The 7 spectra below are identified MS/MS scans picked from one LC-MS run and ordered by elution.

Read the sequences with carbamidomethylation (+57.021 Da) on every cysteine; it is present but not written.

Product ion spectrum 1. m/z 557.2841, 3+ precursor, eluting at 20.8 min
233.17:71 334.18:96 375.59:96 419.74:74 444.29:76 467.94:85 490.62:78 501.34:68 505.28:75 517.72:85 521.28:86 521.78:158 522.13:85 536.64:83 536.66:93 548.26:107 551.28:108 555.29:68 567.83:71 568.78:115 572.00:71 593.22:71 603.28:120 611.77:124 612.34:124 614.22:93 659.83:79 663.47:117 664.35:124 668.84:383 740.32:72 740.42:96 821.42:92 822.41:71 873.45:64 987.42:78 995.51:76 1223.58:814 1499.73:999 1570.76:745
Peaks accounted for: 334.18 b3 | 551.28 precursor-H2O 3+ | 568.78 y10 2+ | 603.28 y11-H2O 2+ | 659.83 y12-H2O 2+ | 668.84 y12 2+ | 1223.58 y11 | 1499.73 y13 | 1570.76 y14
Leading candidate: VAYLSSDLHEHATAR
Assignment confidence: 90%
Alternative assignments: nothing close
Chemical formula: C72H112N22O24
Precursor error: +5.1 ppm
Intensity explained: 56%

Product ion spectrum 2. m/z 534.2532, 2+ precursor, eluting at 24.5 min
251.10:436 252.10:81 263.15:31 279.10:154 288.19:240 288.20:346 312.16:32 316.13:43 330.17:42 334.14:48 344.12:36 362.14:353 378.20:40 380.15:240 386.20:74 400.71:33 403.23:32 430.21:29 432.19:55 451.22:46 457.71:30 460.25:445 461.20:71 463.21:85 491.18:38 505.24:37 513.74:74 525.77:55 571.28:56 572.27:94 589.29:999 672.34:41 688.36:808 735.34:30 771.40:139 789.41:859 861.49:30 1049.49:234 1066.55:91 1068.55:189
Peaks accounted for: 251.10 a2 | 279.10 b2 | 288.20 y2 | 362.14 b3-H2O | 380.15 b3 | 386.20 y3-NH3 | 403.23 y3 | 460.25 y4 | 461.20 b4-H2O | 571.28 y5-H2O | 572.27 y5-NH3 | 589.29 y5 | 688.36 y6 | 771.40 y7-H2O | 789.41 y7
Leading candidate: DYTVEGDLR
Assignment confidence: 99%
Alternative assignments: nothing close
Chemical formula: C45H70N12O18
Precursor error: -1.2 ppm
Intensity explained: 75%

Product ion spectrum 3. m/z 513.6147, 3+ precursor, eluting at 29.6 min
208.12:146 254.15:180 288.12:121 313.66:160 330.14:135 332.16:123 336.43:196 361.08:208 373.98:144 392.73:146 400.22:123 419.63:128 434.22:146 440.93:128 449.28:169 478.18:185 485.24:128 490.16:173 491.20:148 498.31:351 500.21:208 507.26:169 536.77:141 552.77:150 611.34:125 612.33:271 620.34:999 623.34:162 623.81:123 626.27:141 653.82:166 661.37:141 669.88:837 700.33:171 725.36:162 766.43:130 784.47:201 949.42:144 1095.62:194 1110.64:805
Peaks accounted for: 498.31 y8 2+ | 611.34 y10-H2O 2+ | 620.34 y10 2+ | 661.37 y11-NH3 2+ | 669.88 y11 2+ | 766.43 y6-NH3 | 1110.64 y9
Leading candidate: EAVEDVILNRPQR
Assignment confidence: 90%
Alternative assignments: nothing close
Chemical formula: C65H111N21O22
Precursor error: +0.7 ppm
Intensity explained: 39%

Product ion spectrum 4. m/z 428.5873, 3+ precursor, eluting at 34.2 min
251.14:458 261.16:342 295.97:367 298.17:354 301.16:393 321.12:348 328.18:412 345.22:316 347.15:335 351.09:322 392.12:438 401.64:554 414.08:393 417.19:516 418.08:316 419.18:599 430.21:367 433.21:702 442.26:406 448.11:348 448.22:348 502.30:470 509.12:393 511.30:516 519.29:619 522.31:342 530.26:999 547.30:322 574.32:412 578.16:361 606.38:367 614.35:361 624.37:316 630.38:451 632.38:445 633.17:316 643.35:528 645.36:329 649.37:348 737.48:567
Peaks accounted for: 430.21 b4-H2O | 448.22 b4 | 511.30 y5 | 530.26 b5-NH3 | 547.30 b5 | 624.37 y6 | 643.35 b6-NH3 | 737.48 y7
Leading candidate: KGFDVLIHAVGK
Assignment confidence: 90%
Alternative assignments: nothing close
Chemical formula: C60H98N16O15
Precursor error: +0.2 ppm
Intensity explained: 23%

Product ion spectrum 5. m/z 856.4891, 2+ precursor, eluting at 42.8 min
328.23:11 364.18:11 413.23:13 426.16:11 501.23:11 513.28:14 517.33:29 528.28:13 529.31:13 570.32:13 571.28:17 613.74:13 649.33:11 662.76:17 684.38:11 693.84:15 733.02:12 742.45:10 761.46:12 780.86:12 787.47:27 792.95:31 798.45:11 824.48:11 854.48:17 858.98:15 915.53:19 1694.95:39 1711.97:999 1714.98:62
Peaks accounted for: 517.33 y5 | 571.28 b6 | 684.38 b7 | 787.47 y9 | 854.48 b9 | 915.53 y11 | 1711.97 precursor
Leading candidate: KQEGGALIGAAAGALLGSK
Assignment confidence: 90%
Alternative assignments: nothing close
Chemical formula: C74H130N22O24
Precursor error: +0.5 ppm
Intensity explained: 75%

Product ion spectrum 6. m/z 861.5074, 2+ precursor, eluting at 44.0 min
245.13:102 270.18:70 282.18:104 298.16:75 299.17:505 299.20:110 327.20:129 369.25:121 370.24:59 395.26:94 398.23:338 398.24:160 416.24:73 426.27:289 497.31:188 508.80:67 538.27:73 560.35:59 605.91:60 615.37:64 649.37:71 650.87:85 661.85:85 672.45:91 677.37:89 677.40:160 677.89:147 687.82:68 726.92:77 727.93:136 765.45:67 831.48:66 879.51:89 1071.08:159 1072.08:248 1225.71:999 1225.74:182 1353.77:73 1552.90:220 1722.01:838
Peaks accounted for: 270.18 b3 | 369.25 b4 | 426.27 b5 | 497.31 b6 | 672.45 y6 | 677.37 y13 2+ | 726.92 y14 2+ | 765.45 b16-H2O 2+ | 1225.71 y11 | 1353.77 y13 | 1722.01 precursor
Leading candidate: AVVVGAPFATHLIVTAR
Assignment confidence: 90%
Alternative assignments: nothing close
Chemical formula: C80H132N22O20
Precursor error: +0.8 ppm
Intensity explained: 43%

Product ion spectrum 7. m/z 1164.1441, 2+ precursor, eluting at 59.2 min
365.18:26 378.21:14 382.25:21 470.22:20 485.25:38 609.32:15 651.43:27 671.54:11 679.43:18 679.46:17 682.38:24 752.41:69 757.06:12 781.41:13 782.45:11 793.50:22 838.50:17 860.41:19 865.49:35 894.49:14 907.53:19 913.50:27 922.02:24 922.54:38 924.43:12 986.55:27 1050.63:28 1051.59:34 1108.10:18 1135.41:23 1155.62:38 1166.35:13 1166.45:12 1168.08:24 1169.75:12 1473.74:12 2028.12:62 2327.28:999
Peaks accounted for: 485.25 b4 | 752.41 b7 | 781.41 y7 | 865.49 b8 | 894.49 y8 | 913.50 y18-NH3 2+ | 922.02 y18 2+ | 1155.62 precursor-NH3 2+ | 2028.12 y20 | 2327.28 precursor
Leading candidate: IWGQPVAILANNGVLFSESALK
Assignment confidence: 90%
Alternative assignments: nothing close
Chemical formula: C108H171N27O30
Precursor error: +2.2 ppm
Intensity explained: 71%

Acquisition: Organism(s): Caulobacter vibrioides NA1000. Conditions of this sample: strain: NA1000; medium: PYE. The proteins underwent trypsin digestion. MS used: timsTOF Pro.